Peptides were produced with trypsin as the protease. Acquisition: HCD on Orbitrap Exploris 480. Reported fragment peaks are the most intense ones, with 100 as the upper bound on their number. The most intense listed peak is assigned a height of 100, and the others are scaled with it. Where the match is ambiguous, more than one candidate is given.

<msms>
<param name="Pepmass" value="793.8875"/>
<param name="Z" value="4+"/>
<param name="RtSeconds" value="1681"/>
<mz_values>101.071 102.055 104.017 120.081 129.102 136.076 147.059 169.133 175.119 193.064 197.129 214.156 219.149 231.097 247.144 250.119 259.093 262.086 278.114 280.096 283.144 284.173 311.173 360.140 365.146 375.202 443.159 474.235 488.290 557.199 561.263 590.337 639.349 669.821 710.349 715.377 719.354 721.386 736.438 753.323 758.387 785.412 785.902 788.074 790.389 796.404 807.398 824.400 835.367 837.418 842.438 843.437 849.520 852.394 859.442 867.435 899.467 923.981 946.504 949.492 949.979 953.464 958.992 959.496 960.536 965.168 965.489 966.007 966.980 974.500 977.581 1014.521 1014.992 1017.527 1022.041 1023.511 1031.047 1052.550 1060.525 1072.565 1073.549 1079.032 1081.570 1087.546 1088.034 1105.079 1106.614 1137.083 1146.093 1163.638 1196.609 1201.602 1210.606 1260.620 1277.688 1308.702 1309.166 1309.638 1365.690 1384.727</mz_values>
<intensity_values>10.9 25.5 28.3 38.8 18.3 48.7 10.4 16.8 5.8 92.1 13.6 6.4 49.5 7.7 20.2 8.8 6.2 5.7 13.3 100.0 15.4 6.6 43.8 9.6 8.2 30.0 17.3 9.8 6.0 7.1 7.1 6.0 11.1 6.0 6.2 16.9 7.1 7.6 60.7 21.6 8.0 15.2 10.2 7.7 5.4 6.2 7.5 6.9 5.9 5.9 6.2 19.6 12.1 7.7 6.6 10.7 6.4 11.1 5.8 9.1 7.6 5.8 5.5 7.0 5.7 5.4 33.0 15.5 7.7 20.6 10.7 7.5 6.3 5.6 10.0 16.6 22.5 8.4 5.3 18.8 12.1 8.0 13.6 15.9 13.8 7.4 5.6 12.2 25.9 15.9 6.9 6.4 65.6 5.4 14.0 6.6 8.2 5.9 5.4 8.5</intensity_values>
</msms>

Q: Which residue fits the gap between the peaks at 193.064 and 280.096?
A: The spacing comes out at 87.032. That corresponds to serine (S), residue mass 87.032.

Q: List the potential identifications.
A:
* FVQITSGGLKESHPHDITITEEPVNYSC[+71.0371] (probable)

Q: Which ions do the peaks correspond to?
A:
193.064  y1 +C[+71.0371]
280.096  y2 +S
443.159  y3 +Y
557.199  y4 +N
753.323  y6 +PV
247.144  b2 +FV
375.202  b3 +Q
488.290  b4 +I
1384.727  b13
867.435  b16++ +PHD
923.981  b17++ +I
974.500  b18++ +T
1031.047  b19++ +I
1081.570  b20++ +T
721.386  b20+++
1146.093  b21++ +E
1210.606  b22++ +E
807.398  b22+++
1365.690  b25++ +PVN
965.168  b26+++ +Y
262.086  y2-H2O
715.377  b7-H2O
965.489  b18-H2O++
1022.041  b19-H2O++
1072.565  b20-H2O++
1137.083  b21-H2O++
1201.602  b22-H2O++
219.149  a2
169.133  PV-CO internal
197.129  PV internal
231.097  TE internal
250.119  NY-CO internal
259.093  EE internal
278.114  NY internal
311.173  PVN internal
360.140  TEE internal
365.146  NYS internal
474.235  PVNY internal
561.263  PVNYS internal
101.071  imm. Q
102.055  imm. E
120.081  imm. F
136.076  imm. Y

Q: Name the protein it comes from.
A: Inosine-5'-monophosphate dehydrogenase (guaB, B2UQ38), residues 456 to 483.